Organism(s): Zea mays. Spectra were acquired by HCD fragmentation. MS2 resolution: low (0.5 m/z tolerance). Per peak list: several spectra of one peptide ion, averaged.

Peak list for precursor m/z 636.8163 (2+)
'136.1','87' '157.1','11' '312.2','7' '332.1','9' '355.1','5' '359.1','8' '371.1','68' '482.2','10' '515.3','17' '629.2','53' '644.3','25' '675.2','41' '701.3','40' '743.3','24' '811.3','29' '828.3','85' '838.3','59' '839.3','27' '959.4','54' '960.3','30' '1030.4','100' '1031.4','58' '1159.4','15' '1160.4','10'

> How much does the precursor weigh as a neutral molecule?
A neutral mass of 1271.618 Da follows from (m/z − 1.00728) × 2.

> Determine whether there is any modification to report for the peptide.
Modifications to report: none.

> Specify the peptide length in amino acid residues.
Length: 11 residues.

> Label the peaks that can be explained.
371.1 [y3 +PVR] | 629.2 [y5 +EE] | 828.3 [y7 +QA] | 959.4 [y8 +M] | 1030.4 [y9 +A] | 1159.4 [y10 +E] | 644.3 [b6] | 157.1 [y1-18] | 482.2 [y4-18] | 811.3 [y7-17] | 960.3 [y8+i] | 1031.4 [y9+i] | 1160.4 [y10+i]

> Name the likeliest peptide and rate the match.
1) LEAMQAEEPVR, almost certain, 99%